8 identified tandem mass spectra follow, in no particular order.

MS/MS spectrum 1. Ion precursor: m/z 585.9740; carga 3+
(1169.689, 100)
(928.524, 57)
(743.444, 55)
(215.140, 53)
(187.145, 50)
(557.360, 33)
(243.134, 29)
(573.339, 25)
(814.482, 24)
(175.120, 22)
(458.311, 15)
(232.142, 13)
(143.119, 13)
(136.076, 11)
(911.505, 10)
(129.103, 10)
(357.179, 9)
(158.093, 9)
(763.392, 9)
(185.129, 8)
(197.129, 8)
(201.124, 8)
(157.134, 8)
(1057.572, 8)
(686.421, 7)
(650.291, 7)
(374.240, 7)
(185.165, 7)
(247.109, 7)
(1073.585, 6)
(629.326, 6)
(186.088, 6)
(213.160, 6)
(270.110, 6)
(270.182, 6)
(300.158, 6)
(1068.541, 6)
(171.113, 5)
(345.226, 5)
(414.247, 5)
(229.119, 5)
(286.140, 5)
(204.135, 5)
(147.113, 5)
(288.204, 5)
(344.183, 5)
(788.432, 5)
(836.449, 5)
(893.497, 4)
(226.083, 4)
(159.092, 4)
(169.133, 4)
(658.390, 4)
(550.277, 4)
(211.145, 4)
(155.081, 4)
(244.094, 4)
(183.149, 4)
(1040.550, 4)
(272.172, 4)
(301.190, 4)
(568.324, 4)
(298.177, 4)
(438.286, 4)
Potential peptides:
1. TLTLEVAQHLGDGM[+15.9949]VR (confidence 0.90)
Precursor error: +0.9 ppm
Share of listed intensity explained: 24%
Assignments:
* 158.093 = y1-NH3
* 175.120 = y1
* 187.145 = a2
* 197.129 = b2-H2O
* 215.140 = b2
* 286.140 = int LGD
* 298.177 = b3-H2O
* 300.158 = int EVA
* 344.183 = int TLE
* 414.247 = y4-CH4SO
* 550.277 = y10 2+
* 650.291 = y6
* 763.392 = y7

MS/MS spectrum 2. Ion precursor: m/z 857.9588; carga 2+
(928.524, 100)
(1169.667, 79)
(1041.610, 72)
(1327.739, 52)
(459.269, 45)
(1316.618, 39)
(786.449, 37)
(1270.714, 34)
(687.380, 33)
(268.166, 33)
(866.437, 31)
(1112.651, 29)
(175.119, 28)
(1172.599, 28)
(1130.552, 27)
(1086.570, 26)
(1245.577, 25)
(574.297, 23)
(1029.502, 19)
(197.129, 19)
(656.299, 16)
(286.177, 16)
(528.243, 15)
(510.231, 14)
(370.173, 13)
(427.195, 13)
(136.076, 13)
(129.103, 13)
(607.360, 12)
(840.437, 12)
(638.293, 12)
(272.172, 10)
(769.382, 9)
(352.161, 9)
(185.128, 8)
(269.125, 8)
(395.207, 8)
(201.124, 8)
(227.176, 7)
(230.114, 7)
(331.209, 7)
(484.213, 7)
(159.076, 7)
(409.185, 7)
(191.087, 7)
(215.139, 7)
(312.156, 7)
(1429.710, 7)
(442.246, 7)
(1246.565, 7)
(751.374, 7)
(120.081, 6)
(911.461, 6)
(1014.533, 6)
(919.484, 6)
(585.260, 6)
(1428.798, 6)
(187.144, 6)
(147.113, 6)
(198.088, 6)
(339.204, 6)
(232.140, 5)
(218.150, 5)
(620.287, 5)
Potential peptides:
1. AGTGTGTGALAAVIDQGVR (confidence 0.99)
Precursor error: +1.2 ppm
Share of listed intensity explained: 57%
Assignments:
* 159.076 = int GT
* 175.119 = y1
* 185.128 = int AL
* 230.114 = b3
* 269.125 = b4-H2O
* 331.209 = y3
* 370.173 = b5-H2O
* 427.195 = b6-H2O
* 442.246 = y4-NH3
* 459.269 = y4
* 528.243 = b7-H2O
* 574.297 = y5
* 585.260 = b8-H2O
* 656.299 = b9-H2O
* 687.380 = y6
* 769.382 = b10-H2O
* 786.449 = y7
* 911.461 = b12-H2O
* 928.524 = y9
* 1041.610 = y10
* 1112.651 = y11
* 1169.667 = y12
* 1270.714 = y13
* 1327.739 = y14
* 1428.798 = y15

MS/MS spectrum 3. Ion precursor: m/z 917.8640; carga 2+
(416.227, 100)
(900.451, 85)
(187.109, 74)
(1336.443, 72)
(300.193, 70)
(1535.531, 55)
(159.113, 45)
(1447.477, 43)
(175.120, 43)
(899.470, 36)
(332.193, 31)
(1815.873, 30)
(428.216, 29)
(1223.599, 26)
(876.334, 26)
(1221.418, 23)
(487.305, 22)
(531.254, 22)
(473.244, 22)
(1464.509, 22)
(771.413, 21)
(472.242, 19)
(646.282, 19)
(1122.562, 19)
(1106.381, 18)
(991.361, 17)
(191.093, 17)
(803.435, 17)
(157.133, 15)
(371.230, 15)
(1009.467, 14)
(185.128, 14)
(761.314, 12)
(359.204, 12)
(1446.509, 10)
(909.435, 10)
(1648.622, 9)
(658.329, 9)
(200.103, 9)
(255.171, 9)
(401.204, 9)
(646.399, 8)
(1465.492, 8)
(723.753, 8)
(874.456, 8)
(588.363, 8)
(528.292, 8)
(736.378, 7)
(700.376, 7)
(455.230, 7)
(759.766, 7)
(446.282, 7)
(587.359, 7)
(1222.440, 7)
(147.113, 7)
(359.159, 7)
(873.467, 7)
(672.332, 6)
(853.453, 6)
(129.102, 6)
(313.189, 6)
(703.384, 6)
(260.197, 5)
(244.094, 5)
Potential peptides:
1. SVLAQDDDDDDDDGPSR (confidence 0.99)
Precursor error: -0.1 ppm
Share of listed intensity explained: 60%
Assignments:
* 157.133 = int LA-CO
* 159.113 = a2
* 175.120 = y1
* 185.128 = int LA
* 187.109 = b2
* 200.103 = int AQ
* 244.094 = int QD
* 300.193 = b3
* 313.189 = int LAQ
* 359.204 = y3
* 371.230 = b4
* 416.227 = y4
* 428.216 = int LAQD
* 531.254 = y5
* 646.282 = y6
* 723.753 = y13-H2O 2+
* 759.766 = y14-NH3 2+
* 761.314 = y7
* 876.334 = y8
* 991.361 = y9
* 1106.381 = y10
* 1221.418 = y11
* 1336.443 = y12
* 1447.477 = y13-NH3
* 1464.509 = y13
* 1535.531 = y14
* 1648.622 = y15

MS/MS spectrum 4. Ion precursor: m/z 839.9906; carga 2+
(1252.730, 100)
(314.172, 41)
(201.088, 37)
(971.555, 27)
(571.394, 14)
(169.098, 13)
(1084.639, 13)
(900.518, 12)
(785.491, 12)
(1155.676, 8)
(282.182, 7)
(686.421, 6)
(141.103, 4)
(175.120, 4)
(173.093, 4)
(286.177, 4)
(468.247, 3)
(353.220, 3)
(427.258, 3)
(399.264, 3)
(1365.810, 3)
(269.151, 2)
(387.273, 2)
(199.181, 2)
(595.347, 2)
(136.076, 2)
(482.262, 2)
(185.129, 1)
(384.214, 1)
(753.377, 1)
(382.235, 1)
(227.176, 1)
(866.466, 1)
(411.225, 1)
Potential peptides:
1. AELLPAIADVDAILVR (confidence 0.99)
Precursor error: +0.1 ppm
Share of listed intensity explained: 96%
Assignments:
* 141.103 = int PA-CO
* 169.098 = int PA
* 173.093 = a2
* 175.120 = y1
* 185.129 = int AI
* 199.181 = int LL-CO
* 201.088 = b2
* 227.176 = int LL
* 282.182 = int LPA
* 286.177 = a3
* 314.172 = b3
* 353.220 = int PAIA
* 387.273 = y3
* 399.264 = a4
* 427.258 = b4
* 468.247 = int PAIAD
* 571.394 = y5
* 595.347 = b6
* 686.421 = y6
* 785.491 = y7
* 900.518 = y8
* 971.555 = y9
* 1084.639 = y10
* 1155.676 = y11
* 1252.730 = y12
* 1365.810 = y13

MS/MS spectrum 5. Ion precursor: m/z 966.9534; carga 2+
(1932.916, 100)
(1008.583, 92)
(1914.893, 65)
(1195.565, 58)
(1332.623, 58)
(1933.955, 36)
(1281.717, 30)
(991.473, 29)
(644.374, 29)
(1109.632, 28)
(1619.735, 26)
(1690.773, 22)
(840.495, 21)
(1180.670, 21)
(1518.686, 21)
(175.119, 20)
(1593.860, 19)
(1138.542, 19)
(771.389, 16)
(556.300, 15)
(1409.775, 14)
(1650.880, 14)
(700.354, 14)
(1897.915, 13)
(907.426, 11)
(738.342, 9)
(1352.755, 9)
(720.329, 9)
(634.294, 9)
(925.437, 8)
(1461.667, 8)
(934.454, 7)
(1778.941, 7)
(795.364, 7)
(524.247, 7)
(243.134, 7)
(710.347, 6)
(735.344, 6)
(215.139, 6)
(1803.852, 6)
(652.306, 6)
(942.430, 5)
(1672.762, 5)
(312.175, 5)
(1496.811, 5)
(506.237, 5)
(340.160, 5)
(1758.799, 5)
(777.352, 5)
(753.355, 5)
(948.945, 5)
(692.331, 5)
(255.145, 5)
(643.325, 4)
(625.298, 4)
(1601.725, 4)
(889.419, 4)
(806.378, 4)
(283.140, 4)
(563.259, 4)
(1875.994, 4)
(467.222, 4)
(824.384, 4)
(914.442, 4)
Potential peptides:
1. ELATGEHGFGYAGSPFHR (confidence 0.99)
Precursor error: +0.4 ppm
Share of listed intensity explained: 40%
Assignments:
* 175.119 = y1
* 215.139 = a2
* 243.134 = b2
* 312.175 = y2
* 556.300 = y4
* 643.325 = y5
* 700.354 = y6
* 710.347 = a7
* 720.329 = b7-H2O
* 738.342 = b7
* 771.389 = y7
* 777.352 = b8-H2O
* 795.364 = b8
* 914.442 = a9
* 934.454 = y8
* 942.430 = b9
* 991.473 = y9
* 1138.542 = y10
* 1195.565 = y11
* 1332.623 = y12
* 1461.667 = y13
* 1518.686 = y14
* 1601.725 = y15-H2O
* 1619.735 = y15
* 1672.762 = y16-H2O
* 1690.773 = y16
* 1758.799 = b17
* 1803.852 = y17

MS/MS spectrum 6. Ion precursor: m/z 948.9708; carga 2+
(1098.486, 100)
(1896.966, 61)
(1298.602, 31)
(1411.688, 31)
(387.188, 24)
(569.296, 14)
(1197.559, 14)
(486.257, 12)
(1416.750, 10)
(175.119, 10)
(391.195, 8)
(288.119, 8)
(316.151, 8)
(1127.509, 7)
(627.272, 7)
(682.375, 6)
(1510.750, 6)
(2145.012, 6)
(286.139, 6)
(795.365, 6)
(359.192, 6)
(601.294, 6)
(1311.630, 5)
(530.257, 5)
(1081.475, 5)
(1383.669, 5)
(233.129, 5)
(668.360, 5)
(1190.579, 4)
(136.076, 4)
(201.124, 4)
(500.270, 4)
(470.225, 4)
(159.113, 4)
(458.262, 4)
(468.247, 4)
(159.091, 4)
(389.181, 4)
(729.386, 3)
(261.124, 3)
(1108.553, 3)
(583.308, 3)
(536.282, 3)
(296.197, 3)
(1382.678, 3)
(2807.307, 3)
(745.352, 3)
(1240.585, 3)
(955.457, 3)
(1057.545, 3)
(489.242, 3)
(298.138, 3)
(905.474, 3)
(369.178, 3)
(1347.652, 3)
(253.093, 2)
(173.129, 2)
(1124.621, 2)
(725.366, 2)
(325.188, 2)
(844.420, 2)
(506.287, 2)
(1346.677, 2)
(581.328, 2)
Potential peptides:
1. VTDAVITVPAYFNDSER (confidence 0.99)
Precursor error: +0.3 ppm
Share of listed intensity explained: 56%
Assignments:
* 136.076 = immonium Y
* 173.129 = a2
* 175.119 = y1
* 201.124 = b2
* 286.139 = int DAV
* 288.119 = int TDA
* 298.138 = b3-H2O
* 316.151 = b3
* 359.192 = a4
* 369.178 = b4-H2O
* 387.188 = b4
* 391.195 = y3
* 458.262 = a5
* 468.247 = b5-H2O
* 486.257 = b5
* 581.328 = b6-H2O
* 682.375 = b7-H2O
* 1098.486 = y9
* 1197.559 = y10
* 1298.602 = y11
* 1411.688 = y12
* 1510.750 = y13

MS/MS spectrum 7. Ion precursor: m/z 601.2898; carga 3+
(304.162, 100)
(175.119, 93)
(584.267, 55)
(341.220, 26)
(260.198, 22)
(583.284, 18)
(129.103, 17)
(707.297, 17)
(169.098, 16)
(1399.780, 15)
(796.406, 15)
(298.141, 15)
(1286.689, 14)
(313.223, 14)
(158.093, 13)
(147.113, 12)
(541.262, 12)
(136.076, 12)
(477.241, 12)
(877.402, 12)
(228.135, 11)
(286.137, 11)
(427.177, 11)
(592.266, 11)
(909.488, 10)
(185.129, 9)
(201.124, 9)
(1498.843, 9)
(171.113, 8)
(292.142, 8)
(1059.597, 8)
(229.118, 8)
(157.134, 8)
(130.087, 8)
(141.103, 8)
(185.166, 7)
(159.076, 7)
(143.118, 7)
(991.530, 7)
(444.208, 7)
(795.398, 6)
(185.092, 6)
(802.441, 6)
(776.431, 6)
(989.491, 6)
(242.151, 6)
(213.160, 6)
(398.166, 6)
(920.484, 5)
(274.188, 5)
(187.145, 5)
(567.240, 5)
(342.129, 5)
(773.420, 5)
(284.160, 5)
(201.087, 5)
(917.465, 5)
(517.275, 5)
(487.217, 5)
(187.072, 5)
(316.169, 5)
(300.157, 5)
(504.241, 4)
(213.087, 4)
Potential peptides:
1. GNPTVEVEVGLDDGSTGR (confidence 0.90)
Precursor error: -0.8 ppm
Share of listed intensity explained: 19%
Assignments:
* 158.093 = y1-NH3
* 175.119 = y1
* 477.241 = y5
* 592.266 = y6
* 707.297 = y7
* 877.402 = y9

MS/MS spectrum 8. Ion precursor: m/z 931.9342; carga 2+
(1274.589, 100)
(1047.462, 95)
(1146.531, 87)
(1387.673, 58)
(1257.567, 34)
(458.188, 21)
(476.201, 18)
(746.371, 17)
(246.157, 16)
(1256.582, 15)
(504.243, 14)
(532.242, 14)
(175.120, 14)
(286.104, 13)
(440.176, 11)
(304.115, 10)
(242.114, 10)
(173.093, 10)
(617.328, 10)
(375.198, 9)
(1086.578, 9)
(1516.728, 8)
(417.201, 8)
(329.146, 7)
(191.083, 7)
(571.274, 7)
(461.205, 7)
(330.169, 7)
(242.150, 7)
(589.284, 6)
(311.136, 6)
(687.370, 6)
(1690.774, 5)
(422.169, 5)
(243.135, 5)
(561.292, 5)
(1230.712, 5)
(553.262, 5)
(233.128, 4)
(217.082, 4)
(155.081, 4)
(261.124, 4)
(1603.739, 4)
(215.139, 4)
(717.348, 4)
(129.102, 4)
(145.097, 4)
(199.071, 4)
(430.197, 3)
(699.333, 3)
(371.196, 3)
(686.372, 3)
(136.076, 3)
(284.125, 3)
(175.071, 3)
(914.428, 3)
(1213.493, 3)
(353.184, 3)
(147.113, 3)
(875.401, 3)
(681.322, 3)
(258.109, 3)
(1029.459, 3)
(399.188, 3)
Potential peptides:
1. ATSSEIQVDGEEIEEAR (confidence 0.99)
Precursor error: -0.2 ppm
Share of listed intensity explained: 85%
Assignments:
* 145.097 = a2
* 155.081 = b2-H2O
* 173.093 = b2
* 175.071 = int SS
* 175.120 = y1
* 199.071 = int SE-H2O
* 215.139 = int EI-CO
* 217.082 = int SE
* 242.114 = b3-H2O
* 242.150 = int IQ
* 243.135 = int EI
* 246.157 = y2
* 286.104 = int SSE-H2O
* 304.115 = int SSE
* 329.146 = b4-H2O
* 330.169 = int SEI
* 353.184 = int EIQ-H2O
* 371.196 = int EIQ
* 375.198 = y3
* 417.201 = int SSEI
* 458.188 = b5-H2O
* 476.201 = b5
* 504.243 = y4
* 561.292 = a6
* 571.274 = b6-H2O
* 589.284 = b6
* 617.328 = y5
* 699.333 = b7-H2O
* 717.348 = b7
* 746.371 = y6
* 1029.459 = y9-H2O
* 1047.462 = y9
* 1146.531 = y10
* 1256.582 = y11-H2O
* 1257.567 = y11-NH3
* 1274.589 = y11
* 1387.673 = y12
* 1516.728 = y13
* 1603.739 = y14
* 1690.774 = y15

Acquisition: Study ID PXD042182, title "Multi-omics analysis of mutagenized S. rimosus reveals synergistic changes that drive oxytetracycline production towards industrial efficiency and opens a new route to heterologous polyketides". Sampled organism(s): Streptomyces rimosus subsp. rimosus. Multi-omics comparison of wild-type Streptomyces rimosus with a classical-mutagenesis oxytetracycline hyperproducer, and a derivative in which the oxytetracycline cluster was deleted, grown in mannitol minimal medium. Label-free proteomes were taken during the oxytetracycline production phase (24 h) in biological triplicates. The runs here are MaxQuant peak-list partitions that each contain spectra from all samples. Protease for the digest: trypsin. The spectra were recorded on Q Exactive HF. Fragments with a clear isotope pattern were recalculated as singly charged ions.